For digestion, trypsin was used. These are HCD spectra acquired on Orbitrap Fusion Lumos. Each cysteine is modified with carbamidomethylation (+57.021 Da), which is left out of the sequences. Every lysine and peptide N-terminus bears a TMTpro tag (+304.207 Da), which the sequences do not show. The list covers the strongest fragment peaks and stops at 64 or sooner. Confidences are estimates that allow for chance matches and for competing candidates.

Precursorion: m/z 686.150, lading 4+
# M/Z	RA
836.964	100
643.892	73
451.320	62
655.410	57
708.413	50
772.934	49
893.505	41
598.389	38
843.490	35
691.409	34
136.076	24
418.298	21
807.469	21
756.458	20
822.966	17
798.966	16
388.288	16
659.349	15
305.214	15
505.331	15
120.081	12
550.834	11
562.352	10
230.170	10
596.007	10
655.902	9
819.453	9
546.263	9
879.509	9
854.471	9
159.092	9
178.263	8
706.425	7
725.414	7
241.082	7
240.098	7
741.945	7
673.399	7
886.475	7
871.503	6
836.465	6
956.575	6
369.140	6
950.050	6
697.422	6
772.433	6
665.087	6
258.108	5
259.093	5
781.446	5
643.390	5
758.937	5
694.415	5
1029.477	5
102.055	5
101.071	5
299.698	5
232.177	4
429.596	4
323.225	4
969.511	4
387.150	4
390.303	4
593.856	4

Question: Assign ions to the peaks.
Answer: 451.32: y1; 598.39: y2; 299.70: y2++; 655.41: y3; 756.46: y4; 843.49: y5; 956.58: y6; 418.30: b1; 505.33: b2; 691.41: b3; 854.47: b4; 643.89: b5++; 708.41: b6++; 772.93: b7++; 836.96: b8++; 893.51: b9++; 950.05: b10++; 673.40: b3-H2O; 836.47: b4-H2O; 390.30: a1; 240.10: int EQ-H2O; 241.08: int EE-H2O; 258.11: int EQ; 259.09: int EE; 369.14: int EEQ-H2O; 387.15: int EEQ; 562.35: int KE; 725.41: int YKE; 819.45: int KEEQ; 101.07: imm Q; 102.06: imm E; 120.08: imm F; 136.08: imm Y; 159.09: imm W; 305.21: cleaved tag

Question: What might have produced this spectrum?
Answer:
#1 ISWYKEEQLLSTGFK	99%

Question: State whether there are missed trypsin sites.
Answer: 1: after K5.